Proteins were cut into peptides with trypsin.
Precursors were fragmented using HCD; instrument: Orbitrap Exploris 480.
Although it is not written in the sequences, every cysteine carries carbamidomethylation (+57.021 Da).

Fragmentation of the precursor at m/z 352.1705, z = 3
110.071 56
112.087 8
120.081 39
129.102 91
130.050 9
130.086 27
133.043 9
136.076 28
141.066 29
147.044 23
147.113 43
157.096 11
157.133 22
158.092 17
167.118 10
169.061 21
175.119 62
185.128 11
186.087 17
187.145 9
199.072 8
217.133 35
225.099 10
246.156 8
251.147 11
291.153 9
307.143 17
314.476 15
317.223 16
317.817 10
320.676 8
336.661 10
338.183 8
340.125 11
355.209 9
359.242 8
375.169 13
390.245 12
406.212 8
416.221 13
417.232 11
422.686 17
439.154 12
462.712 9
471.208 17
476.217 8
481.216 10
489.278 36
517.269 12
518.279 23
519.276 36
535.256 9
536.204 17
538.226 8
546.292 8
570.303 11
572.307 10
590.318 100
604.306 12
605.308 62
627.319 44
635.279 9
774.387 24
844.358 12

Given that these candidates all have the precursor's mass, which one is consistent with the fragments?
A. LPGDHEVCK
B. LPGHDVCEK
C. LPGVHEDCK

Selected: A, LPGDHEVCK. Matched b and y ions by option: 8 for A, 5 for B and 5 for C.

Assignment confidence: firm, 99%
Ion assignments:
ion	m/z
y1	147.113
y2	307.143
y3	406.212
y4	535.256
y5 2+	336.661
y7	844.358
y7 2+	422.686
y8 2+	471.208
y8 3+	314.476
y1-H2O	129.102
y1-NH3	130.086
imm H	110.071
imm C(cam)	133.043